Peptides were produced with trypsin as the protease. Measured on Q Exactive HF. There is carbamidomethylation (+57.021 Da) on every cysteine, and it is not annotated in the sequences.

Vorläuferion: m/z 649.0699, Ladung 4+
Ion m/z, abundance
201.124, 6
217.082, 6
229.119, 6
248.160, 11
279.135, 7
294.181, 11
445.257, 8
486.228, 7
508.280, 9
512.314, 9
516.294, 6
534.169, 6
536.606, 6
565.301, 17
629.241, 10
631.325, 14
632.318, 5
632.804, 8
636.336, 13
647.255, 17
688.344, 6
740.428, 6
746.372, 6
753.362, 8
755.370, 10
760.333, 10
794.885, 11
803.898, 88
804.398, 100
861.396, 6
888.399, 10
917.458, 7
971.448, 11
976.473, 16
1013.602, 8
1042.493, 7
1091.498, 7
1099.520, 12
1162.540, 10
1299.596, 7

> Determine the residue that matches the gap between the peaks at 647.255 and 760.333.
The gap amounts to 113.078; the matching residue is leucine or isoleucine (L/I) at residue mass 113.084.

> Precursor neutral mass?
Multiplying (m/z − 1.00728) by 4 gives a neutral mass of 2592.250 Da.

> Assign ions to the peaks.
201.12 -> a2, 217.08 -> int. SE, 229.12 -> b2, 248.16 -> y2, 294.18 -> int. VPP, 445.26 -> int. PPLH, 508.28 -> y4, 516.29 -> int. PPLHA, 565.30 -> y5, 629.24 -> b6-H2O, 631.33 -> int. PPLHAD, 636.34 -> y6, 647.26 -> b6, 746.37 -> y15-H2O++, 755.37 -> y15++, 760.33 -> b7, 794.89 -> y16-H2O++, 803.90 -> y16++, 804.40 -> y8-H2O, 888.40 -> b9, 917.46 -> y19++, 976.47 -> y10, 1091.50 -> y11, 1162.54 -> y12, 1299.60 -> y13

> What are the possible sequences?
LDSDSEIAGVPPLHADGPGEAGPYTK [0.99]

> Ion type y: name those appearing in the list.
y2, y4, y5, y6, y10, y11, y12, y13, y15, y16 and y19.